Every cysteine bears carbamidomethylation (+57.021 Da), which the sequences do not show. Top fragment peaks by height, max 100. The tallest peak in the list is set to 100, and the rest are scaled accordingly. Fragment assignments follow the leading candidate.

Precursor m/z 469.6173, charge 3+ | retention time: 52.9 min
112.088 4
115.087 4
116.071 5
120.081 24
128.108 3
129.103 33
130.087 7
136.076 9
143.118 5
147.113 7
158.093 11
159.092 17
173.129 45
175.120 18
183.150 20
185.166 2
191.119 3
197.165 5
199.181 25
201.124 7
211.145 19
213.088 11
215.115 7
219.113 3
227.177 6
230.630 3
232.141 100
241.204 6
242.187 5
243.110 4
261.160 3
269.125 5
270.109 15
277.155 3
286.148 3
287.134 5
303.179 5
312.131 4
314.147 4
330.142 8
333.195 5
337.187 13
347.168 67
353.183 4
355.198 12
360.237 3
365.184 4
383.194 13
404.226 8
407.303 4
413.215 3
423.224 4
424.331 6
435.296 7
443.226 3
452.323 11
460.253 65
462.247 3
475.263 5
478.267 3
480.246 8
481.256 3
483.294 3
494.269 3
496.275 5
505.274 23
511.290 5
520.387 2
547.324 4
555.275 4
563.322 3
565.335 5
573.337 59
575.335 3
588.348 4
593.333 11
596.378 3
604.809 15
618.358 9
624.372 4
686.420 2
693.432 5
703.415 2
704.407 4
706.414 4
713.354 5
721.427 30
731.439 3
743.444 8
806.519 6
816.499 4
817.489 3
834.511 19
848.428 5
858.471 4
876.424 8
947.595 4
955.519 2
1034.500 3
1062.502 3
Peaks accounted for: 175.12 y1 +R | 232.14 y2 +G | 347.17 y3 +N(deam) | 460.25 y4 +I | 230.63 y4^2 | 573.34 y5 +L | 686.42 y6 +I | 743.44 y7 +G | 858.47 y8 +D | 955.52 y9 +P | 478.27 y9^2 | 242.19 b2 +KL | 452.32 b4 +PL | 721.43 b7 +PDG | 834.51 b8 +I | 947.60 b9 +L | 158.09 y1-NH3 | 215.12 y2-NH3 | 330.14 y3-NH3 | 443.23 y4-NH3 | 435.30 b4-NH3 | 703.42 b7-H2O | 816.50 b8-H2O | 817.49 b8-NH3 | 424.33 a4 | 693.43 a7 | 806.52 a8 | 183.15 int. LP-CO | 199.18 int. IL-CO | 211.15 int. LP | 213.09 int. PD | 227.18 int. IL | 270.11 int. PDG | 383.19 int. LPDG | 423.22 int. PLPD | 480.25 int. PLPDG | 496.28 int. PDGIL | 593.33 int. PLPDGI | 112.09 immonium R-NH3
Interpretation: KLPLPDGILIN(deam)GR (prob. 99%)
Mass error: +0.5 ppm
Order not shown by the fragments: K1-L2, P3-L4

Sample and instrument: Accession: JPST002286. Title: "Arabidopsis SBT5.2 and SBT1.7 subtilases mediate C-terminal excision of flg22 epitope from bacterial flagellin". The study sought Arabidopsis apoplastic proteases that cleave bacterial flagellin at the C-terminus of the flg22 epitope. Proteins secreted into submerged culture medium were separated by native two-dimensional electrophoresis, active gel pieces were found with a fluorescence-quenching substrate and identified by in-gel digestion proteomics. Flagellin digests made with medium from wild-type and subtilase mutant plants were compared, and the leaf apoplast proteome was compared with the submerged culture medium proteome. Experimental condition: organism: Arabidopsis thaliana; strain: Columbia; material: submerged culture medium; genotype: wild type; medium: B5 liquid medium with 1% sucrose; extract: Lys-C/trypsin digest. enzyme=trypsin. Mass spectrometer Q Exactive, fragmentation HCD.